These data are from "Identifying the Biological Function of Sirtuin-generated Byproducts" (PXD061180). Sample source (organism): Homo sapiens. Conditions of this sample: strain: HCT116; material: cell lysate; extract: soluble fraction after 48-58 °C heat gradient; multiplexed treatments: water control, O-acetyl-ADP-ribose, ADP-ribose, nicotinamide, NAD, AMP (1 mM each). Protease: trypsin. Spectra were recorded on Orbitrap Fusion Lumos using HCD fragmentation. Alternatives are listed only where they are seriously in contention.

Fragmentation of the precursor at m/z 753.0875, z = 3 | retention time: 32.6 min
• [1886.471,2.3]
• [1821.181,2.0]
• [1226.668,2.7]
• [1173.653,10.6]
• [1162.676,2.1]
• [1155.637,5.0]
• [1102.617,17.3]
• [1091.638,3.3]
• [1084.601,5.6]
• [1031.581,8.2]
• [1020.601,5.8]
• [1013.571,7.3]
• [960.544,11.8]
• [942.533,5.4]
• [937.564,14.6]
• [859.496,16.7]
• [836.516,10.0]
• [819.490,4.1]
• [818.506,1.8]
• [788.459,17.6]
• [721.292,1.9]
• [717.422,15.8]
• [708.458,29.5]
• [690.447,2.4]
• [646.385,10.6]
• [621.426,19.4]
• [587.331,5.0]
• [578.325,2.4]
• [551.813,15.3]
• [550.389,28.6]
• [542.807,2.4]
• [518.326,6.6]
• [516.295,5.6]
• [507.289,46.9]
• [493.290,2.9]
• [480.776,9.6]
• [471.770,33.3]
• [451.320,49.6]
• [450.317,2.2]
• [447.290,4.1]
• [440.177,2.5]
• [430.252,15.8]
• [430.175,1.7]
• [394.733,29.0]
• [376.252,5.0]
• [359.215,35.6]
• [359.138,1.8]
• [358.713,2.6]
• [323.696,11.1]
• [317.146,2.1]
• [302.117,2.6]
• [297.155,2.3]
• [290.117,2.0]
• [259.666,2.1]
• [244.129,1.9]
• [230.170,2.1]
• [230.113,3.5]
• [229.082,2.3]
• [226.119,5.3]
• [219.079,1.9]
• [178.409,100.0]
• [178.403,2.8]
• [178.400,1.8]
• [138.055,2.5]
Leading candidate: (tmtpro)-AAAQAAATAAAM(ox)TQSAVK(tmtpro)
How sure: confident
Close rivals: none close
Modified residues: a TMTpro tag on the N-terminus, oxidation on M12 and a TMTpro tag on K18
Molecular formula: C83[13C]14H167N23[15N]4O31S
Monoisotopic mass: 2256.2393 Da
Error: +0.6 ppm
Matched intensity: 50%
Bonds covered: 17 of 17
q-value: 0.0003
Protein's organism: Homo sapiens
Identified fragments: {"451.320": "y1", "550.389": "y2", "621.426": "y3", "708.458": "y4", "836.516": "y5", "937.564": "y6", "1084.601": "y7", "542.807": "y7^2+", "1155.637": "y8", "578.325": "y8^2+", "1226.668": "y9", "376.252": "b1", "447.290": "b2", "518.326": "b3", "646.385": "b4", "717.422": "b5", "788.459": "b6", "859.496": "b7", "960.544": "b8", "1031.581": "b9", "1102.617": "b10", "1173.653": "b11", "690.447": "y4-18", "818.506": "y5-18", "819.490": "y5-17", "1020.601": "y7-64", "1091.638": "y8-64", "1162.676": "y9-64", "942.533": "b8-18", "1013.571": "b9-18", "219.079": "internal AM(ox)", "226.119": "internal AAT-18", "230.113": "internal TQ", "244.129": "internal AAT", "290.117": "internal AAM(ox)", "317.146": "internal TQS"}